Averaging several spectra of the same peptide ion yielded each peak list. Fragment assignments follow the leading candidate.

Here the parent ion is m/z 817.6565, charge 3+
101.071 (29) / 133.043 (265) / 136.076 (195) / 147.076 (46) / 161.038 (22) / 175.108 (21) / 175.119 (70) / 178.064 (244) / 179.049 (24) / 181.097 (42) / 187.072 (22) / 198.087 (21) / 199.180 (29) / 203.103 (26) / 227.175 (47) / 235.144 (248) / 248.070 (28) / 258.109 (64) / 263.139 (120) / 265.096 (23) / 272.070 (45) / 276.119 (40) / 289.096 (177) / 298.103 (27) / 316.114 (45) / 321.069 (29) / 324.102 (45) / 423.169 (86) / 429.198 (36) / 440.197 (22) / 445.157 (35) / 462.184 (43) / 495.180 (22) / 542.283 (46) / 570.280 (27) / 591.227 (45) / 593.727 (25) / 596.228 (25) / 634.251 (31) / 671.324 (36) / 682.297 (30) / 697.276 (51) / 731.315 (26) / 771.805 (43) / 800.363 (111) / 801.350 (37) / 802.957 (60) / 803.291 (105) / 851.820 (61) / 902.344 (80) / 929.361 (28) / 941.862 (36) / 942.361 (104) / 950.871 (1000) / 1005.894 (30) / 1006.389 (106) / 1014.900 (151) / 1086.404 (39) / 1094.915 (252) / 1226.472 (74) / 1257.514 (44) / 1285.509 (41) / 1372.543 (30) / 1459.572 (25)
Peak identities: 101.07 [imm Q] | 133.04 [imm C(cam)] | 136.08 [imm Y] | 175.11 [internal TT-CO] | 175.12 [y1] | 203.10 [internal TT] | 235.14 [a2] | 248.07 [internal SC(cam)] | 263.14 [b2] | 289.10 [internal C(cam)Q] | 321.07 [internal C(cam)C(cam)] | 324.10 [internal YC(cam)] | 423.17 [b3] | 495.18 [y3] | 596.23 [y4] | 697.28 [y5] | 731.32 [b6-H2O] | 771.81 [y12^2+] | 851.82 [y13^2+] | 902.34 [y14^2+] | 941.86 [y15-H2O^2+] | 942.36 [y15-NH3^2+] | 950.87 [y15^2+] | 1005.89 [y16-H2O^2+] | 1006.39 [y16-NH3^2+] | 1014.90 [y16^2+] | 1086.40 [y17-NH3^2+] | 1094.92 [y17^2+] | 1226.47 [y10]
Assignment: VYC(cam)QPTC(cam)C(cam)RPSC(cam)GQTTC(cam)C(cam)R 99%
Molecular formula: C93H151N33O33S6
Matched intensity: 68%
Bond coverage: 11 of 18
Species: Homo sapiens
Order not fixed by the main ion series: V1-Y2, C8-R9, P10-Q14

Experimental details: Species sampled: Homo sapiens. The spectra were recorded with HCD fragmentation.